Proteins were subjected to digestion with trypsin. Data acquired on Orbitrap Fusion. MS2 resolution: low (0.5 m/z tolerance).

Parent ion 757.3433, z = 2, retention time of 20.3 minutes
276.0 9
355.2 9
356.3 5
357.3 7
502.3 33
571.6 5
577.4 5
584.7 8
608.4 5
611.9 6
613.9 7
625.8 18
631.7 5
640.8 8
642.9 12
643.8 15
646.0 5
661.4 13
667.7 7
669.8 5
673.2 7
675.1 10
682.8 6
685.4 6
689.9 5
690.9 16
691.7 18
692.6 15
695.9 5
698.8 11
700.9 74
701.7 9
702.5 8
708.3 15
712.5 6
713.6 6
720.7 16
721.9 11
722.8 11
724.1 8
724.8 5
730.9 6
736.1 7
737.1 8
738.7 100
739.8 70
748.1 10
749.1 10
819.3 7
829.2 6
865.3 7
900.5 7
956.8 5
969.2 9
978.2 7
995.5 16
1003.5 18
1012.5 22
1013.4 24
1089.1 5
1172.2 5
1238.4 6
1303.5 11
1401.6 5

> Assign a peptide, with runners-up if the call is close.
- IPGQDNSGNEPEKE (confidence 99%)

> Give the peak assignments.
y4+ at 502.3, b6-NH3+ at 608.4, y13++ at 700.9, b10-NH3+ at 995.5, y9+ at 1003.5, b10+ at 1012.5, y12+ at 1303.5

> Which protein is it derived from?
Membrane insertase YidC/Oxa/ALB C-terminal domain-containing protein (B2M23_03165, A0AAC9W205), residues 294 to 307 (shared; other genes: 1).

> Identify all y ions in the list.
y4, y9, y12 and y13.

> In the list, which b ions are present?
b10.

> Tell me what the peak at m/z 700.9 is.
The peak at m/z 700.9 is y13++: the last 13 residues (PGQDNSGNEPEKE), charge 2+.